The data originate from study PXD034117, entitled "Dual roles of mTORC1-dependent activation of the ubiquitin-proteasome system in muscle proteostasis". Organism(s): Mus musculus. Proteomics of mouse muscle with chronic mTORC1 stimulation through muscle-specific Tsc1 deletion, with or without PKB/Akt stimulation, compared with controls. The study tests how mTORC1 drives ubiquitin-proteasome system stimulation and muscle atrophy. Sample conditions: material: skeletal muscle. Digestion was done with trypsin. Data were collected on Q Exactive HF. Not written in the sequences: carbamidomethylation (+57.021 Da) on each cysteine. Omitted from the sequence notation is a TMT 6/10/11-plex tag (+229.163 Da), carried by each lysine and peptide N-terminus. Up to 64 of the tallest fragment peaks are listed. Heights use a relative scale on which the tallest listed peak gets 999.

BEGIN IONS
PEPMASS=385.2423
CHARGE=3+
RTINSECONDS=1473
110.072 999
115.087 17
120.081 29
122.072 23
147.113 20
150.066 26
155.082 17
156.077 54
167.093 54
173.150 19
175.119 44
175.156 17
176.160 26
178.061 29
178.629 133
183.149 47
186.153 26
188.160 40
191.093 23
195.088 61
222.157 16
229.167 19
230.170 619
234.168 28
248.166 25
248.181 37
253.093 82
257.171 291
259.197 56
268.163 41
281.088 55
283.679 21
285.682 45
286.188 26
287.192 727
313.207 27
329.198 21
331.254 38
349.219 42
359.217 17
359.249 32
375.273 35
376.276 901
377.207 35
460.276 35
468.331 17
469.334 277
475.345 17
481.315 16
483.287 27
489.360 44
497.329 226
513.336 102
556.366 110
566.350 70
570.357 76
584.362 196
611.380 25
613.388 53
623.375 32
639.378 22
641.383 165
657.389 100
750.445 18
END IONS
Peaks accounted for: 376.276 y1; 513.336 y2; 257.171 y2(2+); 570.357 y3; 285.682 y3(2+); 657.389 y4; 329.198 y4(2+); 287.192 b1; 497.329 b3; 584.362 b4; 641.383 b5; 359.249 y1-NH3; 639.378 y4-H2O; 566.350 b4-H2O; 623.375 b5-H2O; 259.197 a1; 469.334 a3; 556.366 a4; 613.388 a5; 167.093 int GH-CO; 195.088 int GH; 110.072 immonium H; 230.170 whole tag
Ranked matches: {"GPLSGHK": "confident"}
Modifications: only the fixed ones | Theoretical neutral mass: 1152.7021 Da | Backbone bonds with an ion: 5 of 6 | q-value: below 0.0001 | From protein: Elongation factor G, mitochondrial (Gfm1, Q8K0D5) | Taxon: Mus musculus | Precursor neutral mass: 1152.705 Da